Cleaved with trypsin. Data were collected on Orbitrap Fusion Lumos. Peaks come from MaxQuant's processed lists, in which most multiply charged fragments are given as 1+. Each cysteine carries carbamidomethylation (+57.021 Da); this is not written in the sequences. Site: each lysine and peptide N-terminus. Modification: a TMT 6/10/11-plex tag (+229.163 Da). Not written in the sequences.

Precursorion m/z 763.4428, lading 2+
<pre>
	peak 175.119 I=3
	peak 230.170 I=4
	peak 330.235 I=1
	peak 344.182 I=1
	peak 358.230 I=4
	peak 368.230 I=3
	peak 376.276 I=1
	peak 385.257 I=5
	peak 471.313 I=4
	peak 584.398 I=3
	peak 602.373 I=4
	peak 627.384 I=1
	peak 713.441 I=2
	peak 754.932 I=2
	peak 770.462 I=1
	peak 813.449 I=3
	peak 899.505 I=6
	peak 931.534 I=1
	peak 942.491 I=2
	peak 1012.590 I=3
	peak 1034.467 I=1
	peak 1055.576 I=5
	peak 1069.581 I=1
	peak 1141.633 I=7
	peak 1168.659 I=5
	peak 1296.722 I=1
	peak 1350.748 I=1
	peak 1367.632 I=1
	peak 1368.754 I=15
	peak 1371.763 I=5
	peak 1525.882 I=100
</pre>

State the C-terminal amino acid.
R = arginine.

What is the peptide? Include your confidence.
QLLEGELEPLR
Confidence: secure, 99%

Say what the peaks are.
- y1, 175.119
- tag ion, 230.170
- a1, 330.235
- b1, 358.230
- y3-17, 368.230
- y3, 385.257
- b2, 471.313
- b3, 584.398
- y5, 627.384
- b4, 713.441
- parent-17^2, 754.932
- b5, 770.462
- y7, 813.449
- b6, 899.505
- y8, 942.491
- b7, 1012.590
- y9, 1055.576
- b8, 1141.633
- y10, 1168.659
- parent, 1525.882

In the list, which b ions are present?
b1, b2, b3, b4, b5, b6, b7 and b8.

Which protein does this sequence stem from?
Periplakin (Ppl, Q9R269), residues 1473 to 1483.

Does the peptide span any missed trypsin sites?
No, none.

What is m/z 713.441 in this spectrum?
The ion b4 accounts for m/z 713.441: the first 4 residues (QLLE), charge 1+.